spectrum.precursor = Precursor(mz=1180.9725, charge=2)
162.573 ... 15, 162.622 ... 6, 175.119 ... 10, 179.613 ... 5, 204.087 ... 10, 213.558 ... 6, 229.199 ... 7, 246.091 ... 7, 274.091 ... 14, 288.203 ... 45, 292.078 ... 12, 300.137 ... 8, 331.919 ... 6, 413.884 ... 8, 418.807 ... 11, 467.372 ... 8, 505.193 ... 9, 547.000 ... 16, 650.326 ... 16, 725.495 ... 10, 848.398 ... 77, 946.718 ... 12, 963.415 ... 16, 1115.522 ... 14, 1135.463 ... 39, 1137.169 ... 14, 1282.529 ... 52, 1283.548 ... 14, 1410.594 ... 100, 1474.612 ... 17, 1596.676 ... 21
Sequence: MC[Carbamidomethyl]VNMEWGAFGDN[Deamidated]GC[Carbamidomethyl]LDDIR
Estimated confidence: 0.99
Chemical formula: C97H145N27O34S4 | Monoisotopic mass: 2359.9330 Da | Error: -1.1 ppm | Bonds covered: 10 of 19 | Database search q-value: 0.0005 | Neutral mass: 2359.930 Da | Residues the ladder does not order: M1-C2, V3-N4, M5-E6, G8-A9, G11-D12, G14-D18
Annotation: 175.119: y(1), 288.203: y(2), 848.398: y(7), 963.415: y(8), 1135.463: y(10), 1282.529: y(11), 1410.594: y(13), 1596.676: y(14), 292.078: b(2), 505.193: b(4), 246.091: int. NM

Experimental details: Sampled organism(s): Carassius carassius. Proteolysis: trypsin. Mass spectrometer: Q Exactive.